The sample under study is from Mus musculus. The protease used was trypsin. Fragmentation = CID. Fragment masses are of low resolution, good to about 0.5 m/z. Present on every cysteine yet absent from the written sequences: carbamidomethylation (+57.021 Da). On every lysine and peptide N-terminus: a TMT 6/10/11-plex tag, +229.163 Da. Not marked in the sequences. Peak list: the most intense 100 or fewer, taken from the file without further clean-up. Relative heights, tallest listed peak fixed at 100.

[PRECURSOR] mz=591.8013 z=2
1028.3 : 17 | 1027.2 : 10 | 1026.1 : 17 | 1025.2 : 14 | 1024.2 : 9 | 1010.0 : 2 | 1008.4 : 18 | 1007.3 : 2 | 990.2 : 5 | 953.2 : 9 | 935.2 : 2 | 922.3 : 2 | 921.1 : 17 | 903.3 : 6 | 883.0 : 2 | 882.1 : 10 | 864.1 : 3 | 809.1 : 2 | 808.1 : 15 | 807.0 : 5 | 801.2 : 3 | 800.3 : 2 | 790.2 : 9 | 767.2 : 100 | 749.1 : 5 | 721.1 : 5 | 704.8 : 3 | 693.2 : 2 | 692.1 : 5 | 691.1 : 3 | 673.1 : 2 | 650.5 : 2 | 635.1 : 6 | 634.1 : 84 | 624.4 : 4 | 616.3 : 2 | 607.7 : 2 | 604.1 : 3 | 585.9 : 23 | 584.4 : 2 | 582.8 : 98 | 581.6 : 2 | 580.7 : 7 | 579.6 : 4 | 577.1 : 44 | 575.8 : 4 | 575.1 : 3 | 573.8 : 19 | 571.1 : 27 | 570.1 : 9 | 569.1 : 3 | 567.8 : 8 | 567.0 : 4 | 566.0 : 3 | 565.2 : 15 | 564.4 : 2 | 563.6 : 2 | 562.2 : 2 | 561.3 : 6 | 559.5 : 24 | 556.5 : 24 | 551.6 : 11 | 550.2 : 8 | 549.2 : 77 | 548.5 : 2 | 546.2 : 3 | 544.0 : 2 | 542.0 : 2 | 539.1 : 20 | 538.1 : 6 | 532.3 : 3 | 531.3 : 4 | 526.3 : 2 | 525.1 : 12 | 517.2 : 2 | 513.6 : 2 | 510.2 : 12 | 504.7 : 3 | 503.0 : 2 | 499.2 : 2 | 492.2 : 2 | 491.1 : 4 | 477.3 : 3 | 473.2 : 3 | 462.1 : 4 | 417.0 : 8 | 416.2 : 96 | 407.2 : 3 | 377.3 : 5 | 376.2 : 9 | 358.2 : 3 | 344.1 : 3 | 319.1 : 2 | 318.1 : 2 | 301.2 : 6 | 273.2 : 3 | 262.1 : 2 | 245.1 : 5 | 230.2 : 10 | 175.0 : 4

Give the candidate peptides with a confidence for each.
{"ADW[+31.9898]SSLSR": "highly likely"}

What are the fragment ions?
175.0 [y1], 262.1 [y2], 273.2 [a1], 301.2 [b1], 416.2 [b2], 417.0 [b2 iso1], 462.1 [y4], 549.2 [y5], 550.2 [y5 iso1], 582.8 [parent-H2O++], 634.1 [b3], 635.1 [b3 iso1], 721.1 [b4], 749.1 [y6-H2O], 767.2 [y6], 790.2 [b5-H2O], 808.1 [b5], 809.1 [b5 iso1], 882.1 [y7], 883.0 [y7 iso1], 903.3 [b6-H2O], 921.1 [b6], 922.3 [b6 iso1], 1008.4 [b7]

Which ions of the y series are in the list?
y1, y2, y4, y5, y6 and y7.

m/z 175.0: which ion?
That's y1 at m/z 175.0, in other words the last residue (R), charge 1+.

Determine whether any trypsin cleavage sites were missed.
None.